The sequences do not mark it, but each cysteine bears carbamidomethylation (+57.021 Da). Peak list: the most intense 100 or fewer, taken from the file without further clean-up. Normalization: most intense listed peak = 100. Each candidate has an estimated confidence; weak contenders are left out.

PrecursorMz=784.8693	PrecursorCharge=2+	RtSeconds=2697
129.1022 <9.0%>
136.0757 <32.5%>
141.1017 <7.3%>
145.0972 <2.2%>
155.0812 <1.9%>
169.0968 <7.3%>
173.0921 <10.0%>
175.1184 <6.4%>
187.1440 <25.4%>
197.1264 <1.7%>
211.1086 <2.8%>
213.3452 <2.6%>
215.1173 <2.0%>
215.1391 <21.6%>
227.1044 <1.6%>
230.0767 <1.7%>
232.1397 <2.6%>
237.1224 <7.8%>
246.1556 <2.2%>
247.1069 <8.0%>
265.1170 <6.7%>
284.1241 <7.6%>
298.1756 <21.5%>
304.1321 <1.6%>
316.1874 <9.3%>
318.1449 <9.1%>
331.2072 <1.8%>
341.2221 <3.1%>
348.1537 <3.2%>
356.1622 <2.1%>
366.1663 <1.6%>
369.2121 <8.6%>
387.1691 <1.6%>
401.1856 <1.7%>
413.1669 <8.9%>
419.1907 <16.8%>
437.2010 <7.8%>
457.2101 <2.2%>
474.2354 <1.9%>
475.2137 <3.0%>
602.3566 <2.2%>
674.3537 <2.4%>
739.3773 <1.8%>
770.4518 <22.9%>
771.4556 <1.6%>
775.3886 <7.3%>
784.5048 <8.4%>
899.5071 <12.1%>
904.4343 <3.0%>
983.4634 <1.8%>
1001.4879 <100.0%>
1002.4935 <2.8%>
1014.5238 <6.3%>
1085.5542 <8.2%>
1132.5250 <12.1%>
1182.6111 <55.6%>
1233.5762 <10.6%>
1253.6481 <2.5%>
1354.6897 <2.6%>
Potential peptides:
#1 ATYTMPETAEEVAR | 0.99
PTMs: none | Elemental formula: C66H105N17O25S | Intensity explained: 47% | Backbone bonds with an ion: 8 of 13 | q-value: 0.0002 | Observed mass: 1567.724 Da
Fragment assignments:
y9 1001.4879
Imm-Y 136.0757
b4-18 419.1907
y10 1132.5250
y11 1233.5762
b2 173.0921
b3-18 318.1449
internal-TY-18 247.1069
b4 437.2010
internal-TY-28 237.1224
y7 775.3886
internal-TY 265.1170
y1 175.1184
internal-TYT-18 348.1537
y8 904.4343
y9 isotope 1002.4935
a2 145.0972
y2 246.1556
b2-18 155.0812
internal-TYT 366.1663
internal-PE 227.1044

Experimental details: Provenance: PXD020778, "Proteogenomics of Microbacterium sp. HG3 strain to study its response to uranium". Species sampled: Microbacterium sp. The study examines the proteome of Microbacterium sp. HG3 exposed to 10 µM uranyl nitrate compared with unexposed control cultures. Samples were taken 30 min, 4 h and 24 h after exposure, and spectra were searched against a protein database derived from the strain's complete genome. Sample conditions: strain: HG3. Enzyme used for proteolysis: trypsin. The instrument in this experiment was Q Exactive HF.